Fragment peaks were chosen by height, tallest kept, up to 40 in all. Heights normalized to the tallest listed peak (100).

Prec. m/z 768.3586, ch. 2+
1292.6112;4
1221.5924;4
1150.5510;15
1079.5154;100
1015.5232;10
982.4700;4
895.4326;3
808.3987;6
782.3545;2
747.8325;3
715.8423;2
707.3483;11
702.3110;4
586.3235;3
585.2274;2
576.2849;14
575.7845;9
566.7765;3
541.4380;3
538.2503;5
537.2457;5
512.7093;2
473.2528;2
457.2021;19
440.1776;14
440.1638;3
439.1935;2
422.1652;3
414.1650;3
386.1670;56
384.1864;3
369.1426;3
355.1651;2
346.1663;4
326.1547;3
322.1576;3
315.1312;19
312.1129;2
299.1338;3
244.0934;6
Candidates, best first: {"DQAAAPSSTGISQM(ox)R": 0.99}
Elemental formula: C60H102N20O25S | Organism: Brucella abortus | Precursor neutral mass: 1534.703 Da | Order not fixed by the main ion series: D1-Q2, G10-I11, S12-Q13, M14-R15
Marked peaks:
m/z 1079.5154: y10
m/z 386.1670: b4
m/z 315.1312: b3
m/z 457.2021: b5
m/z 1150.5510: y11
m/z 440.1776: b5-NH3
m/z 707.3483: y6
m/z 1015.5232: y10-CH4SO
m/z 575.7845: y11^2
m/z 244.0934: b2
m/z 808.3987: y7
m/z 537.2457: y4
m/z 982.4700: y9
m/z 1292.6112: y13
m/z 1221.5924: y12
m/z 369.1426: b4-NH3
m/z 895.4326: y8
m/z 322.1576: y2
m/z 566.7765: y11-H2O^2
m/z 439.1935: b5-H2O

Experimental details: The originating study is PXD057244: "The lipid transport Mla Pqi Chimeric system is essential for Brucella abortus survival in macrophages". Sample source (organism): Brucella abortus. Cells lysed with DDM buffer and sonicated; avidin blocking; MpcA-StrepTag affinity purification on MagStrep XT beads; FASP tryptic digestion; LC-MS/MS on a timsTOF Pro. Experimental condition: material: cell lysate; extract: Strep-tag affinity pull-down of MpcA (MagStrep XT beads). Digest: trypsin. Instrument used: timsTOF Pro.